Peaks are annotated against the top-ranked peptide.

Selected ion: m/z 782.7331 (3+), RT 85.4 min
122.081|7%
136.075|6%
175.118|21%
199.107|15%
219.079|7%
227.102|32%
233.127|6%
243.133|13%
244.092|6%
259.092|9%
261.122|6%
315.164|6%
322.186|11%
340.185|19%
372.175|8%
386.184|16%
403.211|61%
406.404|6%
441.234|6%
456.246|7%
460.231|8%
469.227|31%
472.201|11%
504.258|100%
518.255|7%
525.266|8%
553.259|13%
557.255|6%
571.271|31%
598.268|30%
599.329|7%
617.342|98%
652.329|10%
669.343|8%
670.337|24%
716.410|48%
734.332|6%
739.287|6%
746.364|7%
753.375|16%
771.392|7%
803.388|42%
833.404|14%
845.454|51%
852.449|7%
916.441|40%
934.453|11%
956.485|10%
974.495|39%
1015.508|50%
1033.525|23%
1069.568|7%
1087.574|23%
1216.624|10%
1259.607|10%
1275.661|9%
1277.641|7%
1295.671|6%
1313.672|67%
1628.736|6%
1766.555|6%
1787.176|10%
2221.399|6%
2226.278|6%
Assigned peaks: 136.075 (Imm-Y) | 175.118 (y1) | 199.107 (TP internal) | 227.102 (PE internal) | 243.133 (EL internal) | 244.092 (GGE internal) | 259.092 (EE internal) | 340.185 (PEL internal) | 372.175 (ELE internal) | 386.184 (y3-NH3) | 403.211 (y3) | 456.246 (b5) | 469.227 (PELE internal) | 504.258 (y4) | 553.259 (b6-H2O) | 571.271 (b6) | 598.268 (PELEE internal) | 599.329 (y5-H2O) | 617.342 (y5) | 652.329 (b7-H2O) | 670.337 (b7) | 716.410 (y6) | 833.404 (b8) | 845.454 (y7) | 916.441 (b9-H2O) | 934.453 (b9) | 956.485 (y8-H2O) | 974.495 (y8) | 1015.508 (b10-H2O) | 1033.525 (b10) | 1069.568 (y9-H2O) | 1087.574 (y9) | 1216.624 (y10) | 1259.607 (b12) | 1295.671 (y11-H2O) | 1313.672 (y11)
Leading candidate: VGGELDVYTVPELEEVLTPMR
Estimated confidence: 0.99
Competing matches: none
Formula: C104H168N24O35S
Mass error: -2.1 ppm
Matched intensity: 80%
Bonds covered: 15 of 20
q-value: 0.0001
Protein match: Anti-sigma-B factor antagonist (rsbV, P66837)
Protein's organism: Staphylococcus aureus
Measured neutral mass: 2345.177 Da

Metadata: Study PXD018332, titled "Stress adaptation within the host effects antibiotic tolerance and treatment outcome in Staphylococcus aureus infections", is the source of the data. Origin (species): Staphylococcus aureus. Sample details: extract: insoluble protein fraction, trypsin digest. Proteolytic enzyme: trypsin. Measured on Q Exactive.